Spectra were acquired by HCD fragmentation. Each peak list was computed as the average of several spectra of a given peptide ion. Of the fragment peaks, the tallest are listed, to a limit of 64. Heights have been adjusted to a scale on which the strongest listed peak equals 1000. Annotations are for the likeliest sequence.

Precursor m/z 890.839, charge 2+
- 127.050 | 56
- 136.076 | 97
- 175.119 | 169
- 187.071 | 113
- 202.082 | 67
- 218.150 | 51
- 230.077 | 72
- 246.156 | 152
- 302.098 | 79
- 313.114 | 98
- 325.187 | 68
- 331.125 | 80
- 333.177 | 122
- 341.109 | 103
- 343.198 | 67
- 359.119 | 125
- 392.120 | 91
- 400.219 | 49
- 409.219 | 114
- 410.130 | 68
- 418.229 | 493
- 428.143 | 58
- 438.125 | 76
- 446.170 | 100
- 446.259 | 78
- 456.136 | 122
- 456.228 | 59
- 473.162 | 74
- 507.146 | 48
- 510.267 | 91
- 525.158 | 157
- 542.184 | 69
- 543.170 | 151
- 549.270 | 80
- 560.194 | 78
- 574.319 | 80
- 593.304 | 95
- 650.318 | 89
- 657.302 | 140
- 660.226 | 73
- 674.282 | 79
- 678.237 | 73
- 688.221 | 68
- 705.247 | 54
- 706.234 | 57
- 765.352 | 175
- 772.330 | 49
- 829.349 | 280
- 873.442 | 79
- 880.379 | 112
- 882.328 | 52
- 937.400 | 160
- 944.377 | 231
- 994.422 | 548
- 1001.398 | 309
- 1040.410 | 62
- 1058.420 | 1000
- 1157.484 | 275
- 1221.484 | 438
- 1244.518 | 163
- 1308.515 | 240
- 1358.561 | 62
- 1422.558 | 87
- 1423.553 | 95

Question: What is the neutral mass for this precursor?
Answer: Taking the proton mass 1.00728 off the m/z and then multiplying by 2 gives 1779.663 Da.

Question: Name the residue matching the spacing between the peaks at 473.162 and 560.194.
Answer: Spacing 87.032 -> serine (S), residue mass 87.032.

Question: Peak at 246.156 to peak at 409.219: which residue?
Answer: The residue mass of tyrosine (Y) is 163.063, which matches the gap of 163.063.

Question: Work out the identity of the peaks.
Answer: {"175.119": "y1+", "246.156": "y2+", "409.219": "y3+", "510.267": "y4+", "657.302": "y5+", "772.330": "y6+", "829.349": "y7+", "944.377": "y8+", "1001.398": "y9+", "1058.420": "y10+", "1221.484": "y11+", "1308.515": "y12+", "1422.558": "y13+", "230.077": "b3+", "359.119": "b4+", "473.162": "b5+", "560.194": "b6+", "593.304": "y5-CH4SO+", "765.352": "y7-CH4SO+", "880.379": "y8-CH4SO+", "937.400": "y9-CH4SO+", "994.422": "y10-CH4SO+", "1040.410": "y10-H2O+", "1157.484": "y11-CH4SO+", "1244.518": "y12-CH4SO+", "1358.561": "y13-CH4SO+", "341.109": "b4-H2O+", "456.136": "b5-NH3+", "542.184": "b6-H2O+", "543.170": "b6-NH3+", "705.247": "b7-H2O+", "706.234": "b7-NH3+", "202.082": "a3+", "331.125": "a4+", "882.328": "precursor-NH3++", "187.071": "int GE", "302.098": "int N[+0.9840]GE", "136.076": "Imm-Y", "1423.553": "y13+ 13C"}

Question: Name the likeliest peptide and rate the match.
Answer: GN[+0.9840]GENSYGGN[+0.9840]GDM[+15.9949]TYAR (confidence 99%)

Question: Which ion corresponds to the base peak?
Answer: The ion y10+ gives the peak at m/z 1058.420; it corresponds to the last 10 residues (GGNGDMTYAR), charge 1+.